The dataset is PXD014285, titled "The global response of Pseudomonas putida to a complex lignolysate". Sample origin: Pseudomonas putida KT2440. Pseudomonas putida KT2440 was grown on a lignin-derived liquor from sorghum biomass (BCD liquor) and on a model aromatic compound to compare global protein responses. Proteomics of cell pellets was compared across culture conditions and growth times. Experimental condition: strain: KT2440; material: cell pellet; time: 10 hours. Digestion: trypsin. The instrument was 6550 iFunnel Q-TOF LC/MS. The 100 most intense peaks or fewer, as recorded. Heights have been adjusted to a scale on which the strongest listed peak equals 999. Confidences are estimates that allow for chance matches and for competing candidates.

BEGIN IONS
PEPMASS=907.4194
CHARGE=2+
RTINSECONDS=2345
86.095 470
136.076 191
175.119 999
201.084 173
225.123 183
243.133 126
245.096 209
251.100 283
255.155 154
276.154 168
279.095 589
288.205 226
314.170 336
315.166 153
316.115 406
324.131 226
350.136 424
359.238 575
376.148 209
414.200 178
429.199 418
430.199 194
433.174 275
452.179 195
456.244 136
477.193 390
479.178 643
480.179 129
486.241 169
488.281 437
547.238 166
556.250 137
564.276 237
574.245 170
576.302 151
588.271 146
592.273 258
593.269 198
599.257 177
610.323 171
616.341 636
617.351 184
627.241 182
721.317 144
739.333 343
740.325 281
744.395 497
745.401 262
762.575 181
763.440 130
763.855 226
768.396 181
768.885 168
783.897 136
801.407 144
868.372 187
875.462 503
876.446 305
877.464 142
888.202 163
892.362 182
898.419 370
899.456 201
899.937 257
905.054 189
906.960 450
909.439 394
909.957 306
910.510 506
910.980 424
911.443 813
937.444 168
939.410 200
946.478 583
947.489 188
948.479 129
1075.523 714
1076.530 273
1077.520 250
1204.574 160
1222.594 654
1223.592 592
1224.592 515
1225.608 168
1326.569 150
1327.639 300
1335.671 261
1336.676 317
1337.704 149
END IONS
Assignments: 175.12 is y1, 288.21 is y2, 359.24 is y3, 488.28 is y4, 616.34 is y5, 744.40 is y6, 946.48 is y8, 1075.52 is y9, 1222.59 is y10, 1335.67 is y11, 279.10 is b2, 350.14 is b3, 479.18 is b4, 739.33 is b6, 868.37 is b7, 939.41 is b8, 1326.57 is b11, 1204.57 is y10-H2O, 574.25 is b5-H2O, 721.32 is b6-H2O, 251.10 is a2, 898.42 is precursor-H2O^2, 225.12 is internal-EL-H2O, 243.13 is internal-EL, 314.17 is internal-AEL, 316.12 is internal-DAE, 429.20 is internal-DAEL, 86.10 is Imm-L/I, 136.08 is Imm-Y, 430.20 is internal-DAEL iso1, 480.18 is b4 iso1, 745.40 is y6 iso1, 947.49 is y8 iso1, 1076.53 is y9 iso1, 1223.59 is y10 iso1, 1224.59 is y10 iso2, 1336.68 is y11 iso1
Best match: YDAELFEAMQQEALR
ID confidence: 0.99
Precursor mass error: -6.1 ppm
Backbone bonds with an ion: 13 of 14
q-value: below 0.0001
Protein's organism: Pseudomonas putida
Neutral mass: 1812.824 Da